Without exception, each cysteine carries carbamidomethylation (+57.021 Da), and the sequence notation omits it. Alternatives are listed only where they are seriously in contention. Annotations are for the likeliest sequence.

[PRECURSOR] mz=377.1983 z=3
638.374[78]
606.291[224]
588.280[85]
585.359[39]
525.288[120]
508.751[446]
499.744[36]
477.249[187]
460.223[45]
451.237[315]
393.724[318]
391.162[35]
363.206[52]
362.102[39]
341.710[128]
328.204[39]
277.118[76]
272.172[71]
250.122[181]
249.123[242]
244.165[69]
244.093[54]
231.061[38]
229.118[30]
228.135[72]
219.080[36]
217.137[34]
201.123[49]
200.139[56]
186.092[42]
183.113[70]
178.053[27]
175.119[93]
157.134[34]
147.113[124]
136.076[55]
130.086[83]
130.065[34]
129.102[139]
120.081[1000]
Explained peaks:
508.751,y_8^2
393.724,y_6^2
451.237,y_7^2
525.288,y_4-17
175.119,y_1
638.374,y_5-17
272.172,y_2
201.123,a_2
328.204,y_5^2
362.102,int DDM
499.744,y_8-18^2
229.118,b_2
Proposed sequence: LDDMINRPR, probability 99%
Mods: none
Molecular formula: C46H80N16O15S
Calculated monoisotopic mass: 1128.5710 Da
Precursor mass error: +1.9 ppm
Backbone bonds with an ion: 6 of 8
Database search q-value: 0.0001
Neutral mass: 1128.573 Da
Order taken from the database: I5-R7

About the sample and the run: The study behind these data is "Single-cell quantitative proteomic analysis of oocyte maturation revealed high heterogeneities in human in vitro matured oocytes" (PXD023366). Origin (species): Homo sapiens. Single-cell label-free proteomics compared human oocytes at the germinal vesicle (immature) stage with metaphase II oocytes matured in vitro or in vivo, to describe protein changes during maturation and heterogeneity of in vitro matured oocytes. Several oocytes were often taken from the same donor. Conditions of this sample: material: oocyte (single cell); time: germinal vesicle stage; treatment: none (immature). The proteins were cleaved with trypsin. Acquisition: HCD on Q Exactive HF.